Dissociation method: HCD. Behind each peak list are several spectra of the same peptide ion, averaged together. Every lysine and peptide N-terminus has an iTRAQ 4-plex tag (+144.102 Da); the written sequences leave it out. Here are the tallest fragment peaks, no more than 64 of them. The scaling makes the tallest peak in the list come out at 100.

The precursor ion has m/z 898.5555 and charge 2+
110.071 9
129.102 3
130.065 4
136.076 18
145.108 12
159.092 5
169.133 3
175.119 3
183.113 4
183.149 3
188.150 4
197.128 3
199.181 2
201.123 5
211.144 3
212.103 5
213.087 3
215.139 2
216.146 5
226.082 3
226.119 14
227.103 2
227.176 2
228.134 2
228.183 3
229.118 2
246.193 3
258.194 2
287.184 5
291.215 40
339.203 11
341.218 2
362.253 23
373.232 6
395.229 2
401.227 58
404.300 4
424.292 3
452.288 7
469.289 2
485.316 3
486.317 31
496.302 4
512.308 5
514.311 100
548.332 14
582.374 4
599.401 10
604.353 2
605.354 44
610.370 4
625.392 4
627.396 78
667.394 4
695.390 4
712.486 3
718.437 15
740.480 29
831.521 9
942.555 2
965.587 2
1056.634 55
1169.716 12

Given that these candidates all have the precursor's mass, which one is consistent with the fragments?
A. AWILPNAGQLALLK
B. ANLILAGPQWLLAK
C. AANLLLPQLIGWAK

AANLLLPQLIGWAK, listed as C. The counts of b and y ions that match are 3 for A, 5 for B and 15 for C.

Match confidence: 0.99
Peaks accounted for:
ion	m/z
y1	291.215
y2	362.253
y3	548.332
y4	605.354
y5	718.437
y6	831.521
y8	1056.634
y9	1169.716
b1	216.146
b2	287.184
b3	401.227
b4	514.311
b5	627.396
b6	740.480
b8	965.587
y7-NH3	942.555
b4-H2O	496.302
b5-NH3	610.370
a1	188.150
a3	373.232
a4	486.317
a5	599.401
a6	712.486
LP-CO internal	183.149
LL-CO internal	199.181
LP internal	211.144
PQ internal	226.119
LL internal	227.176
NL internal	228.134
LPQ internal	339.203
NLL internal	341.218
LLPQ internal	452.288
PQLIGW internal	695.390
imm W	159.092
cleaved tag	145.108